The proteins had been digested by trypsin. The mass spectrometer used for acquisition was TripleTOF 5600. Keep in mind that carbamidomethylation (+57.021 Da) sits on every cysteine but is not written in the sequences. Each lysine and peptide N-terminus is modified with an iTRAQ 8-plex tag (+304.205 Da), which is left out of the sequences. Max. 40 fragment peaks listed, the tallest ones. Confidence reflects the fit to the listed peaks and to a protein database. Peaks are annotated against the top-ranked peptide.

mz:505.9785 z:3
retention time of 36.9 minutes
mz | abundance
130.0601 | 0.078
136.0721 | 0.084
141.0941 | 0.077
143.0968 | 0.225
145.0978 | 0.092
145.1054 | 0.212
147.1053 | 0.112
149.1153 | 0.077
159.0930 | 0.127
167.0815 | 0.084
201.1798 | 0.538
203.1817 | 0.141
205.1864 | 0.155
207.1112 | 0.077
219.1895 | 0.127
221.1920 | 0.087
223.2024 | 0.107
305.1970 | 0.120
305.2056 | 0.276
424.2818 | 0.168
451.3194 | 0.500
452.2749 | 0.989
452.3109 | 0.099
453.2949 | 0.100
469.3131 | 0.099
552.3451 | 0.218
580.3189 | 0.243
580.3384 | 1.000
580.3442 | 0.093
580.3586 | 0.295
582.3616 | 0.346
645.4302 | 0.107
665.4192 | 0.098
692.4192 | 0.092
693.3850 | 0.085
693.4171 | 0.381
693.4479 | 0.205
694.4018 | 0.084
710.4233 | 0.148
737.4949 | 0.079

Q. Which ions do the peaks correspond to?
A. 451.3194 is y1 | 582.3616 is y2 | 710.4233 is y3 | 452.2749 is b1 | 580.3384 is b2 | 693.4171 is b3 | 693.3850 is y3-NH3 | 424.2818 is a1 | 552.3451 is a2 | 665.4192 is a3

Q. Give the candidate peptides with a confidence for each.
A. FQLLQMK - confident, 99%

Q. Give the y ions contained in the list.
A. y1, y2 and y3.

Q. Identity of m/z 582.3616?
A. You are looking at y2 at m/z 582.3616, which corresponds to the last 2 residues (MK), charge 1+.